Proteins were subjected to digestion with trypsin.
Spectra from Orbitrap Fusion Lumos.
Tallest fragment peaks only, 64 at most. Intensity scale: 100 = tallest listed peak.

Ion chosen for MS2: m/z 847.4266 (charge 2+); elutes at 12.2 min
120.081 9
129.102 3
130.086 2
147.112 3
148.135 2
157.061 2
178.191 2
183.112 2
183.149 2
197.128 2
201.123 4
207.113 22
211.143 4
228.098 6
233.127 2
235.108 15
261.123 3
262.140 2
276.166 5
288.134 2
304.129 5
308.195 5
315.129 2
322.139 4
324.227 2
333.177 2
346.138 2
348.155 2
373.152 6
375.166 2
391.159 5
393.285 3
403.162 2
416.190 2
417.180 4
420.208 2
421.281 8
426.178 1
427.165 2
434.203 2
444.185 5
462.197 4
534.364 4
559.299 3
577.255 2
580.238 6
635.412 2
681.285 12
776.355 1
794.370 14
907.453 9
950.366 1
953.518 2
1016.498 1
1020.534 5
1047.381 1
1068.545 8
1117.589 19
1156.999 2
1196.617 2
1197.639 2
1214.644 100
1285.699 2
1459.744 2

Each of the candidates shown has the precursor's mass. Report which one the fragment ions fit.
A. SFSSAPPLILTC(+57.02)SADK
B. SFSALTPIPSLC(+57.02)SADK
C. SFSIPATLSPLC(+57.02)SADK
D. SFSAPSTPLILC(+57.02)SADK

SFSSAPPLILTC(+57.02)SADK, listed as A. Matched b and y ions stand at 16 for A, 8 for B, 8 for C and 11 for D.

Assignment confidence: near certain
Annotated peaks: {"y1": 147.112, "y2": 262.140, "y3": 333.177, "y4": 420.208, "y5": 580.238, "y6": 681.285, "y7": 794.370, "y8": 907.453, "y9": 1020.534, "y10": 1117.589, "y10^2+": 559.299, "y11": 1214.644, "y14": 1459.744, "b2": 235.108, "b3": 322.139, "b6": 577.255, "y1-18": 129.102, "y1-17": 130.086, "y7-18": 776.355, "b3-18": 304.129, "b4-18": 391.159, "b5-18": 462.197, "a2": 207.113, "PL-28 internal": 183.149, "PL internal": 211.143, "PPL internal": 308.195, "PLI internal": 324.227, "LTC(+57.02) internal": 375.166, "PPLI internal": 421.281, "PPLIL internal": 534.364, "PPLILT internal": 635.412, "imm. F": 120.081}